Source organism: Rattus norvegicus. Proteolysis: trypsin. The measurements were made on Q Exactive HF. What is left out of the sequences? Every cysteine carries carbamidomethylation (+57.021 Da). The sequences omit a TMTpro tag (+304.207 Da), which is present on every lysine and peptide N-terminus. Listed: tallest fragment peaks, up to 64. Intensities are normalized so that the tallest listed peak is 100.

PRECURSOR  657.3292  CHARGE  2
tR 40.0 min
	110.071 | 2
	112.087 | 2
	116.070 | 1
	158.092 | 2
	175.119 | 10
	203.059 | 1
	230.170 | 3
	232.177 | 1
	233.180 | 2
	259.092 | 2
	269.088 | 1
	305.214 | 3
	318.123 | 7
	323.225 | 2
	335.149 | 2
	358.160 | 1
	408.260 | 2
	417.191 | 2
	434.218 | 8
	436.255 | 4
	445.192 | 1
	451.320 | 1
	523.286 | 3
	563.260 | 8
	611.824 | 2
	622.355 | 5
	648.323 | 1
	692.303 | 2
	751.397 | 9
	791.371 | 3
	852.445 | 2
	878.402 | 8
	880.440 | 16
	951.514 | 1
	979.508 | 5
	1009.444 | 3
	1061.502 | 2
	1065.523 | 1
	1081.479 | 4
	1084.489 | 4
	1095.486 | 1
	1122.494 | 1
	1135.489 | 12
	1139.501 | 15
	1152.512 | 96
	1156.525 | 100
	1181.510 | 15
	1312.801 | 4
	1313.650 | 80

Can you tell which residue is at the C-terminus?
The residue is arginine (R).

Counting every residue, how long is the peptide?
Residue count: 8.

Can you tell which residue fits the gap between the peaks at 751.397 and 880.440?
Difference 129.043, in line with glutamate (E) (residue mass 129.043).

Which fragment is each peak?
y(1) +R: 175.119
y(2) +C: 335.149
y(3) +V: 434.218
y(4) +E: 563.260
y(5) +E: 692.303
y(6) +V: 791.371
y(7) +S: 878.402
b(1) +M: 436.255
b(2) +S: 523.286
b(3) +V: 622.355
b(4) +E: 751.397
b(5) +E: 880.440
b(6) +V: 979.508
y(1)-NH3: 158.092
y(2)-NH3: 318.123
y(3)-NH3: 417.191
a(1): 408.260
a(5): 852.445
a(6): 951.514
parent-H2O++: 648.323
parent: 1313.650
VEE internal: 358.160
SVEE internal: 445.192
imm(R-NH3): 112.087
intact tag: 305.214

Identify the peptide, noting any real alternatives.
MSVEEVCR - 99%

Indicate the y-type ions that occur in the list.
y1, y2, y3, y4, y5, y6 and y7.

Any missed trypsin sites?
None.

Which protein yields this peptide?
Sodium/potassium-transporting ATPase subunit alpha-3 (Atp1a3, P06687), residues 36 to 43.